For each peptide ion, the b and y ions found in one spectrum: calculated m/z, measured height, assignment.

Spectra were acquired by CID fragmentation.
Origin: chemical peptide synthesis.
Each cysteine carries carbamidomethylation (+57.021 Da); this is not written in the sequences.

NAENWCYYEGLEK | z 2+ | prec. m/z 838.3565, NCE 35
276.155[46] (y2)
315.130[123] (b3)
389.239[31] (y3)
429.173[105] (b4)
446.261[281] (y4)
451.219[1] (y7²⁺)
531.234[7] (y8²⁺)
575.304[251] (y5)
615.252[299] (b5)
624.274[39] (y9²⁺)
681.295[49] (y10²⁺)
738.367[423] (y6)
745.816[226] (y11²⁺)
775.283[74] (b6)
781.335[101] (y12²⁺)
901.430[459] (y7)
938.346[74] (b7)
1061.461[1000] (y8)
1101.409[66] (b8)
1230.452[112] (b9)
1247.540[511] (y9)
1287.474[20] (b10)
1361.583[485] (y10)
1400.558[65] (b11)
1490.626[140] (y11)
1529.600[63] (b12)

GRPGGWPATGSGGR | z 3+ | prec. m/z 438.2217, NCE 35
145.085[2] (y3²⁺)
156.095[3] (b3²⁺)
175.119[24] (y1)
184.606[5] (b4²⁺)
188.601[6] (y4²⁺)
213.116[15] (b5²⁺)
214.130[49] (b2)
217.111[21] (y5²⁺)
232.140[17] (y2)
267.635[111] (y6²⁺)
289.162[80] (y3)
303.154[9] (y7²⁺)
306.156[326] (b6²⁺)
311.183[14] (b3)
351.680[808] (y8²⁺)
354.682[319] (b7²⁺)
368.204[26] (b4)
376.194[183] (y4)
390.201[1000] (b8²⁺)
425.226[71] (b5)
433.215[427] (y5)
440.725[9] (b9²⁺)
444.720[11] (y9²⁺)
469.236[185] (b10²⁺)
473.230[18] (y10²⁺)
501.741[25] (y11²⁺)
512.752[103] (b11²⁺)
534.263[496] (y6)
541.262[146] (b12²⁺)
550.268[185] (y12²⁺)
605.300[102] (y7)
611.305[878] (b6)
628.318[34] (y13²⁺)
702.353[64] (y8)
708.358[7] (b7)
779.395[81] (b8)
880.442[4] (b9)
937.464[1] (b10)

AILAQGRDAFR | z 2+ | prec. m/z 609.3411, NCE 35
175.119[47] (y1)
185.128[44] (b2)
298.213[73] (b3)
322.187[34] (y2)
361.191[13] (y6²⁺)
369.250[35] (b4)
393.224[705] (y3)
413.233[4] (b8²⁺)
425.220[25] (y7²⁺)
460.738[54] (y8²⁺)
497.308[6] (b5)
508.251[154] (y4)
517.281[79] (y9²⁺)
522.285[13] (b10²⁺)
554.330[12] (b6)
573.823[26] (y10²⁺)
664.353[5] (y5)
710.431[79] (b7)
721.374[27] (y6)
825.458[1000] (b8)
849.433[9] (y7)
896.495[78] (b9)
920.470[21] (y8)
1033.554[12] (y9)
1043.563[254] (b10)

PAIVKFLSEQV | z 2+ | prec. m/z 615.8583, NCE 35
169.097[1] (b2)
246.145[168] (y2)
255.176[2] (b5²⁺)
282.181[263] (b3)
375.187[33] (y3)
381.250[284] (b4)
385.252[83] (b7²⁺)
425.737[3] (y7²⁺)
428.768[13] (b8²⁺)
462.219[328] (y4)
475.271[26] (y8²⁺)
493.289[51] (b9²⁺)
509.345[159] (b5)
531.813[29] (y9²⁺)
557.319[901] (b10²⁺)
567.332[52] (y10²⁺)
575.304[101] (y5)
656.413[123] (b6)
722.372[246] (y6)
769.497[1000] (b7)
850.467[386] (y7)
856.529[170] (b8)
949.535[427] (y8)
985.572[373] (b9)
1062.619[373] (y9)
1113.630[60] (b10)
1133.656[67] (y10)

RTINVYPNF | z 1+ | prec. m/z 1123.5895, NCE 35
371.240[63] (b3)
377.182[143] (y3)
485.283[214] (b4)
540.245[204] (y4)
584.352[255] (b5)
639.314[10] (y5)
747.415[646] (b6)
844.468[155] (b7)
866.441[11] (y7)
958.510[1000] (b8)
967.488[9] (y8)

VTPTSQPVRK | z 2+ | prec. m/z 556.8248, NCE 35
201.123[19] (b2)
298.176[1] (b3)
303.214[8] (y2)
314.200[1] (y5²⁺)
357.716[7] (y6²⁺)
399.224[7] (b4)
402.282[1] (y3)
408.240[7] (y7²⁺)
456.767[1000] (y8²⁺)
483.772[8] (b9²⁺)
486.256[3] (b5)
499.335[66] (y4)
507.291[74] (y9²⁺)
614.314[9] (b6)
627.394[15] (y5)
711.367[1] (b7)
714.426[34] (y6)
810.436[2] (b8)
815.473[12] (y7)
912.526[110] (y8)
966.537[6] (b9)
1013.574[1] (y9)

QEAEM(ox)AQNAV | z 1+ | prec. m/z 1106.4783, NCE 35
329.146[19] (b3)
431.225[82] (y4)
458.188[57] (b4)
502.262[108] (y5)
605.224[93] (b5)
649.297[155] (y6)
676.261[279] (b6)
778.340[88] (y7)
804.319[380] (b7)
849.377[205] (y8)
918.362[382] (b8)
978.420[41] (y9)
989.399[1000] (b9)

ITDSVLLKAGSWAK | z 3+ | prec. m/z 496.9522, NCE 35
147.113[1] (y1)
215.139[94] (b2)
218.150[3] (y2)
246.134[1] (y4²⁺)
274.645[1] (y5²⁺)
310.164[2] (y6²⁺)
330.166[7] (b3)
374.211[12] (y7²⁺)
404.229[7] (y3)
417.198[7] (b4)
430.753[17] (y8²⁺)
435.768[10] (b8²⁺)
471.287[11] (b9²⁺)
487.295[55] (y9²⁺)
491.261[45] (y4)
516.266[9] (b5)
536.829[13] (y10²⁺)
543.314[3] (b11²⁺)
548.283[16] (y5)
580.345[85] (y11²⁺)
619.320[37] (y6)
629.350[17] (b6)
636.353[3] (b12²⁺)
637.859[740] (y12²⁺)
671.872[11] (b13²⁺)
688.383[1000] (y13²⁺)
742.435[7] (b7)
747.415[11] (y7)
860.499[6] (y8)
870.529[2] (b8)
941.567[1] (b9)
973.583[2] (y9)
998.588[1] (b10)
1072.651[1] (y10)
1085.620[1] (b11)
1159.683[1] (y11)

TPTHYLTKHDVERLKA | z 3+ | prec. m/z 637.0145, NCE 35
199.108[35] (b2)
218.150[23] (y2)
219.111[11] (b4²⁺)
244.171[20] (y4²⁺)
300.155[57] (b3)
331.234[56] (y3)
357.184[111] (b6²⁺)
358.227[121] (y6²⁺)
407.708[22] (b7²⁺)
415.740[91] (y7²⁺)
437.214[57] (b4)
484.270[873] (y8²⁺)
487.335[122] (y4)
540.285[147] (b9²⁺)
548.317[1000] (y9²⁺)
597.799[707] (b10²⁺)
598.841[374] (y10²⁺)
600.278[301] (b5)
616.378[620] (y5)
647.333[55] (b11²⁺)
655.383[173] (y11²⁺)
711.854[122] (b12²⁺)
713.362[117] (b6)
715.446[325] (y6)
736.915[676] (y12²⁺)
789.905[52] (b13²⁺)
805.444[728] (y13²⁺)
814.409[122] (b7)
830.473[374] (y7)
846.447[82] (b14²⁺)
855.968[667] (y14²⁺)
904.494[104] (y15²⁺)
910.494[152] (b15²⁺)
942.504[221] (b8)
967.532[145] (y8)
1095.627[32] (y9)
1194.590[8] (b10)
1309.759[4] (y11)

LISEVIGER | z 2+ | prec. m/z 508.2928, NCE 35
175.119[16] (y1)
227.175[195] (b2)
287.171[1] (y5²⁺)
304.162[35] (y2)
314.207[29] (b3)
351.693[1] (y6²⁺)
361.183[231] (y3)
395.209[37] (y7²⁺)
443.250[35] (b4)
451.751[15] (y8²⁺)
474.267[181] (y4)
542.318[104] (b5)
573.336[97] (y5)
655.403[172] (b6)
702.378[54] (y6)
712.424[26] (b7)
789.410[1000] (y7)
841.467[18] (b8)
902.494[14] (y8)

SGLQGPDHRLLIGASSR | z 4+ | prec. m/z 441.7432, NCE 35
145.061[43] (b2)
175.095[22] (y3²⁺)
175.119[22] (y1)
210.614[13] (y4²⁺)
239.124[15] (y5²⁺)
258.145[67] (b3)
262.151[29] (y2)
295.666[31] (y6²⁺)
324.870[5] (y9³⁺)
349.183[143] (y3)
354.521[10] (b10³⁺)
370.556[84] (y10³⁺)
386.203[54] (b4)
392.216[63] (b11³⁺)
396.685[20] (b8²⁺)
408.898[15] (y11³⁺)
420.220[85] (y4)
429.910[145] (b12³⁺)
448.918[11] (b13³⁺)
460.257[485] (y13³⁺)
472.597[27] (b14³⁺)
477.242[185] (y5)
486.801[18] (y9²⁺)
501.607[18] (b15³⁺)
502.943[325] (y14³⁺)
530.618[10] (b16³⁺)
531.278[52] (b10²⁺)
540.637[1000] (y15³⁺)
555.331[83] (y10²⁺)
559.645[727] (y16³⁺)
587.820[185] (b11²⁺)
590.326[47] (y6)
612.844[24] (y11²⁺)
644.362[56] (b12²⁺)
655.305[25] (b7)
661.370[13] (y12²⁺)
672.873[130] (b13²⁺)
689.881[57] (y13²⁺)
703.410[2] (y7)
708.391[35] (b14²⁺)
753.910[6] (y14²⁺)
792.363[1] (b8)
810.452[1] (y15²⁺)
1174.633[1] (b11)